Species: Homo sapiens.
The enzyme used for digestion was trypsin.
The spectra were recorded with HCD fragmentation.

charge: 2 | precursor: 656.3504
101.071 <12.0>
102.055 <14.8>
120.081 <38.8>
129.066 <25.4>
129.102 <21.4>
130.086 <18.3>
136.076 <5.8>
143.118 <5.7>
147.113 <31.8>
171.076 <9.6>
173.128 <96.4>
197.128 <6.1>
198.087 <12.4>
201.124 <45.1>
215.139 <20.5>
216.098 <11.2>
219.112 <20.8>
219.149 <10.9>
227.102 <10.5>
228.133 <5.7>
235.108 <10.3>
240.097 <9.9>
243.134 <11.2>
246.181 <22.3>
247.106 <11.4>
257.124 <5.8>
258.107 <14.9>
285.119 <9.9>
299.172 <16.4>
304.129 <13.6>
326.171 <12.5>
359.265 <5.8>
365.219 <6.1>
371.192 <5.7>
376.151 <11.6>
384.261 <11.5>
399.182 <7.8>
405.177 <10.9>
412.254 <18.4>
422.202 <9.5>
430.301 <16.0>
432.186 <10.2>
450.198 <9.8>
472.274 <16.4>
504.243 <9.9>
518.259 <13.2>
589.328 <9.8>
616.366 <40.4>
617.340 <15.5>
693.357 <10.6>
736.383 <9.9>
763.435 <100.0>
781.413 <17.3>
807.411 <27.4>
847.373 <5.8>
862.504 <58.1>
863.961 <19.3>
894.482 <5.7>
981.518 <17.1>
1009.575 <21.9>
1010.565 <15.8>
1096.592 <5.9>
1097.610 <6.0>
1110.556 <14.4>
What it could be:
1. AGSSFVFGEALVK: 99%
Mods: none; Molecular formula: C61H94N14O18; Theoretical neutral mass: 1310.6871 Da; Mass error: -0.6 ppm; Matched intensity: 48%; Bonds covered: 10 of 12; Taxon: Homo sapiens; Precursor neutral mass: 1310.686 Da; Order not fixed by the main ion series: A1-G2, G8-E9
Peak identities:
101.071 <12.0> [a2]
102.055 <14.8> [imm(E)]
120.081 <38.8> [imm(F)]
129.066 <25.4> [b2]
129.102 <21.4> [y1-H2O]
130.086 <18.3> [y1-NH3]
136.076 <5.8> [none]
143.118 <5.7> [none]
147.113 <31.8> [y1]
171.076 <9.6> [none]
173.128 <96.4> [none]
197.128 <6.1> [none]
198.087 <12.4> [b3-H2O]
201.124 <45.1> [none]
215.139 <20.5> [none]
216.098 <11.2> [b3]
219.112 <20.8> [none]
219.149 <10.9> [none]
227.102 <10.5> [none]
228.133 <5.7> [none]
235.108 <10.3> [int SF]
240.097 <9.9> [int GEA-H2O]
243.134 <11.2> [none]
246.181 <22.3> [y2]
247.106 <11.4> [none]
257.124 <5.8> [none]
258.107 <14.9> [int GEA]
285.119 <9.9> [b4-H2O]
299.172 <16.4> [none]
304.129 <13.6> [none]
326.171 <12.5> [none]
359.265 <5.8> [y3]
365.219 <6.1> [none]
371.192 <5.7> [int GEAL]
376.151 <11.6> [none]
384.261 <11.5> [none]
399.182 <7.8> [none]
405.177 <10.9> [int FGEA]
412.254 <18.4> [none]
422.202 <9.5> [a5]
430.301 <16.0> [y4]
432.186 <10.2> [b5-H2O]
450.198 <9.8> [b5]
472.274 <16.4> [none]
504.243 <9.9> [none]
518.259 <13.2> [none]
589.328 <9.8> [none]
616.366 <40.4> [y6]
617.340 <15.5> [none]
693.357 <10.6> [none]
736.383 <9.9> [none]
763.435 <100.0> [y7]
781.413 <17.3> [none]
807.411 <27.4> [none]
847.373 <5.8> [none]
862.504 <58.1> [y8]
863.961 <19.3> [none]
894.482 <5.7> [none]
981.518 <17.1> [none]
1009.575 <21.9> [y9]
1010.565 <15.8> [none]
1096.592 <5.9> [none]
1097.610 <6.0> [none]
1110.556 <14.4> [none]